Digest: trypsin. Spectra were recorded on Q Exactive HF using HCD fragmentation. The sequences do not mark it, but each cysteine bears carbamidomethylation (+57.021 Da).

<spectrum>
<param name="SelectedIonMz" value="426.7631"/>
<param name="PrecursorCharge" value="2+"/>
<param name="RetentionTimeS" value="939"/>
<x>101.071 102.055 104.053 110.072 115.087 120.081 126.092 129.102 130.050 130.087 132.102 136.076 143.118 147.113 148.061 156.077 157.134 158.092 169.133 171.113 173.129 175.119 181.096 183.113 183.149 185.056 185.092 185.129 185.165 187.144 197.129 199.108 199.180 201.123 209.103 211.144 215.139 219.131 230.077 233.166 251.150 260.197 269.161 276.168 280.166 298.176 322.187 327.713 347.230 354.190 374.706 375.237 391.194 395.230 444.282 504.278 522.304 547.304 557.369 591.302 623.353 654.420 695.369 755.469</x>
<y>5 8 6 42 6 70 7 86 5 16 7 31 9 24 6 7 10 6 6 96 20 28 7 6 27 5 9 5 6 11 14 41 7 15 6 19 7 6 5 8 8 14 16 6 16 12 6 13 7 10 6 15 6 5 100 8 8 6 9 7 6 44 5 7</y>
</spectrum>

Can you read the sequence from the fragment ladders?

For precursor m/z 426.7631 and charge 2+: neutral mass 851.512 Da.

Starting from water plus a proton (19.018), the y series reads from the C-terminus:
y1 147.113: +128.095 = K
y2 260.197: +113.084 = L/I
y3 347.230: +87.033 = S
y4 444.282: +97.052 = P
y5 557.369: +113.087 = L/I
y6 654.420: +97.051 = P
y7 755.469: +101.049 = T
Spacing between the final y ion and MH+: 97.05 = P

matched_peptide = PTPLPSLK; calculated_mass = 851.512 Da. Telling L from I takes more than these masses.

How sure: high
Assigned peaks: {"y1-H2O": 129.102, "y1-NH3": 130.087, "y1": 147.113, "a2": 171.113, "b2-H2O": 181.096, "b2": 199.108, "y2": 260.197, "internal LPS-H2O": 280.166, "internal LPS": 298.176, "y6²⁺": 327.713, "y3": 347.230, "internal PLPS": 395.230, "y4": 444.282, "y5": 557.369, "y6": 654.420, "y7": 755.469}